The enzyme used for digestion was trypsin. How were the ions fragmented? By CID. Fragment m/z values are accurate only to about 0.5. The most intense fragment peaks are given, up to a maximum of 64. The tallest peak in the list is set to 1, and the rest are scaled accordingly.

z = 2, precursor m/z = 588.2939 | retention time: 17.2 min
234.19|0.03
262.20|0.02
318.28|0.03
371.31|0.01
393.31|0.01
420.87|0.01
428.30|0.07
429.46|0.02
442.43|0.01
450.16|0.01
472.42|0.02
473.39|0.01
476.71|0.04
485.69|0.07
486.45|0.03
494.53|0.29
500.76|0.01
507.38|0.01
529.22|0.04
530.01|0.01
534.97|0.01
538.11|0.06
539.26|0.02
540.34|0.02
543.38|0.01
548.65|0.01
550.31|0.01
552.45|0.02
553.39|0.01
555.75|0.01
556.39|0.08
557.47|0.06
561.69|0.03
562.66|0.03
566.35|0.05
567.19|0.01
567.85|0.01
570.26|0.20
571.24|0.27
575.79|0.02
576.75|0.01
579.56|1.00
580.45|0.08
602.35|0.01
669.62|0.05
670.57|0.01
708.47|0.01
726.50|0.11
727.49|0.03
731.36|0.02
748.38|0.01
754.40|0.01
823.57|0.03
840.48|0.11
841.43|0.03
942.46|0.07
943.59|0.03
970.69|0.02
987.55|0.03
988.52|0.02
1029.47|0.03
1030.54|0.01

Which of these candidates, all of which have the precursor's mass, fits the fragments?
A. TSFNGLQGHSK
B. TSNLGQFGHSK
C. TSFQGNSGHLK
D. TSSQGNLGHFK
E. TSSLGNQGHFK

A
Count of matched b and y ions: 16 for A, 11 for B, 6 for C, 4 for D and 4 for E.

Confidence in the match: 0.99
Ions assigned: 234.19 is y2+; 318.28 is b3-H2O+; 428.30 is y4+; 429.46 is y4+ isotope; 494.53 is y9++; 556.39 is y5+; 579.56 is precursor-H2O++; 726.50 is y7+; 727.49 is y7+ isotope; 823.57 is y8-NH3+; 840.48 is y8+; 841.43 is y8+ isotope; 942.46 is b9+; 943.59 is b9+ isotope; 987.55 is y9+; 988.52 is y9+ isotope; 1029.47 is b10+; 1030.54 is b10+ isotope